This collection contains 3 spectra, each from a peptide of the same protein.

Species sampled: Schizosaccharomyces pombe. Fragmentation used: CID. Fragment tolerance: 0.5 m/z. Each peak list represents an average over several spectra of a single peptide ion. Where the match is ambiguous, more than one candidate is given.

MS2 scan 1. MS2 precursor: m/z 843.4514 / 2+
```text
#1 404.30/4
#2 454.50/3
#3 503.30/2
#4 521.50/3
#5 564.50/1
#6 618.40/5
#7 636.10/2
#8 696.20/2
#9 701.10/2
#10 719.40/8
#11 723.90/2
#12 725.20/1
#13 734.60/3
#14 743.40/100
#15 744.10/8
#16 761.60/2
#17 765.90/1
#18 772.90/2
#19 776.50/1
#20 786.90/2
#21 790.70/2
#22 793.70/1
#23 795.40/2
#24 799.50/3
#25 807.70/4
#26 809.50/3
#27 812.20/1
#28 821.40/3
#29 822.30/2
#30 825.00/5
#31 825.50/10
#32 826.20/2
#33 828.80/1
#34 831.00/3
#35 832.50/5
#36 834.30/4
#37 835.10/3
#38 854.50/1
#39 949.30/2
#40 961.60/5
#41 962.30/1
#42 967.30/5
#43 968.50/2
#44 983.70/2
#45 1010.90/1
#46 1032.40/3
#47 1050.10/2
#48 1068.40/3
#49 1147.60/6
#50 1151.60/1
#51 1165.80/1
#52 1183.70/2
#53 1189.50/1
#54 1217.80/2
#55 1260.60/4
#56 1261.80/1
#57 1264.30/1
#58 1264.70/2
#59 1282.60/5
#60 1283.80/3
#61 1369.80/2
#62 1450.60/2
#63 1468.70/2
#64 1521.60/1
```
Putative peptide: SLPQLDAEITDVSVAK (confident, 99%)
Peak labels: 404.30 is y4 | 521.50 is b5-H2O | 618.40 is y6 | 719.40 is y7 | 743.40 is y14++ | 832.50 is y8 | 961.60 is y9 | 1032.40 is y10 | 1068.40 is b10 | 1147.60 is y11 | 1183.70 is b11 | 1260.60 is y12 | 1282.60 is b12 | 1369.80 is b13

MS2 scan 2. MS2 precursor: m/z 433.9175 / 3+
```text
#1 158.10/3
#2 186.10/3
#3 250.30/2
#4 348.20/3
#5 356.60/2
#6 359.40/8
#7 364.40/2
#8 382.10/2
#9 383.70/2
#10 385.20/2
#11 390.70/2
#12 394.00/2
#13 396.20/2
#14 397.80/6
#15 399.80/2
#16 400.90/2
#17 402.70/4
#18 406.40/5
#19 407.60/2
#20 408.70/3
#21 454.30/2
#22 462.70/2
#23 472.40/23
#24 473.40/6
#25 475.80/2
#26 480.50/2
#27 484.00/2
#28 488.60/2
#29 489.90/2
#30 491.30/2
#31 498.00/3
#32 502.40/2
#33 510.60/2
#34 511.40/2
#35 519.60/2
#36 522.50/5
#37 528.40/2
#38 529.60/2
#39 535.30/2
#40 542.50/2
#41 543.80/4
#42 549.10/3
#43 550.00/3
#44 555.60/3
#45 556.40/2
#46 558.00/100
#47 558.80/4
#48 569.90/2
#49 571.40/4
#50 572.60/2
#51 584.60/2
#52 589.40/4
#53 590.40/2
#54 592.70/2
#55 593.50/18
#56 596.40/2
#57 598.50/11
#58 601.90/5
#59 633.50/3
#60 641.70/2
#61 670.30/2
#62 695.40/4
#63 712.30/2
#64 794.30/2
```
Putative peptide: NAARSDNVLLVK (confident, 99%)
Peak labels: 158.10 is a2 | 186.10 is b2 | 359.40 is y3 | 400.90 is y7++ | 472.40 is y4 | 473.40 is y4 iso1 | 522.50 is y9++ | 558.00 is y10++ | 571.40 is y5 | 572.60 is y5 iso1 | 593.50 is y11++

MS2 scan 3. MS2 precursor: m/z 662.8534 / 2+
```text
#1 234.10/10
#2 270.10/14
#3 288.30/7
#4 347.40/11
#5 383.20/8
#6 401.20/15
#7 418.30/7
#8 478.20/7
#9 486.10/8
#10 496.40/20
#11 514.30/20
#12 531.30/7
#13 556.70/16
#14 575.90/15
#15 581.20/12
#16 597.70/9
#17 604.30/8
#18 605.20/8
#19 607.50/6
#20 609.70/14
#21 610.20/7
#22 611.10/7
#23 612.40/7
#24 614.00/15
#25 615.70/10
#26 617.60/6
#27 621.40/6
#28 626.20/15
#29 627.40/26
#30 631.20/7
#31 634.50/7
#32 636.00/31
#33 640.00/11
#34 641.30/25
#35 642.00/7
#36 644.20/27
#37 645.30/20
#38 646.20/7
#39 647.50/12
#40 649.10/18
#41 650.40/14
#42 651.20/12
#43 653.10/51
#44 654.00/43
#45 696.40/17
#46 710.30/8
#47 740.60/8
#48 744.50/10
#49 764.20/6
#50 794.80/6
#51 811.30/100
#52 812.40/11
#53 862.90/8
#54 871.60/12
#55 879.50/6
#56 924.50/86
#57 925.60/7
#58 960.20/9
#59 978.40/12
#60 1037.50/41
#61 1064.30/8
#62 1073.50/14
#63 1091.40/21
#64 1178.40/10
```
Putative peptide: SSILLDDYALSK (confident, 99%)
Peak labels: 234.10 is y2 | 270.10 is b3-H2O | 288.30 is b3 | 383.20 is b4-H2O | 401.20 is b4 | 418.30 is y4 | 496.40 is b5-H2O | 514.30 is b5 | 575.90 is y10++ | 581.20 is y5 | 696.40 is y6 | 811.30 is y7 | 812.40 is y7 iso1 | 879.50 is a8 | 924.50 is y8 | 925.60 is y8 iso1 | 978.40 is b9 | 1037.50 is y9 | 1073.50 is b10-H2O | 1091.40 is b10

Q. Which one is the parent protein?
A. Multiple RNA-binding domain-containing protein 1 (mrd1, O13620).

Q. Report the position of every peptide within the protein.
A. SLPQLDAEITDVSVAK (24-39), SSILLDDYALSK (403-414), NAARSDNVLLVK (500-511).

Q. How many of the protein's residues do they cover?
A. 40 out of 833 residues (5%).